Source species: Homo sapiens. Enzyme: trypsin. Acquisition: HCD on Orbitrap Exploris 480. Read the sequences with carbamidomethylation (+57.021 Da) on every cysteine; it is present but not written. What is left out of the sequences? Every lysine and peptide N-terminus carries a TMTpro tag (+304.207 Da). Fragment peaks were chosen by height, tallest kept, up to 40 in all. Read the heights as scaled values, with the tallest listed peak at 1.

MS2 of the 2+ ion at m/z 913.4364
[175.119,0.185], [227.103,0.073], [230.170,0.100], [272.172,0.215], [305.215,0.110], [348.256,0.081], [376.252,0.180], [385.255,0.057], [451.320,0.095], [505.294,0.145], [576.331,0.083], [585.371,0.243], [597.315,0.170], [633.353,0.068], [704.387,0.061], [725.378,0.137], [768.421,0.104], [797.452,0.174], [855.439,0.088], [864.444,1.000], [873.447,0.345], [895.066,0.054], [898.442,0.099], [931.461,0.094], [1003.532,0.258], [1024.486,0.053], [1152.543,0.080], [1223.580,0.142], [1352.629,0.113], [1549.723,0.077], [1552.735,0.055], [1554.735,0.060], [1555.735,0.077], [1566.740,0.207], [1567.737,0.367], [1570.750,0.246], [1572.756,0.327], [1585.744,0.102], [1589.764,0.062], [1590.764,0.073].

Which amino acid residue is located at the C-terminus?
R, that is, arginine.

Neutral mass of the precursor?
Take the m/z, subtract 1.00728, multiply what remains by 2, and you get 1824.858 Da.

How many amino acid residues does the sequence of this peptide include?
Its length is 13 residues.

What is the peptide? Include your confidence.
ASFDHS[Phospho]PDSLPLR
Reliability: very likely

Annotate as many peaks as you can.
ion	m/z
y1	175.119
whole tag	305.215
a1	348.256
b1	376.252
y3	385.255
y5	585.371
b4	725.378
y7	797.452
b6-H3PO4	931.461
y9-H3PO4	1003.532

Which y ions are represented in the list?
y1, y3, y5 and y7.

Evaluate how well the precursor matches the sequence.
Since the calculated m/z is 913.4439, the error works out to -8.2 ppm.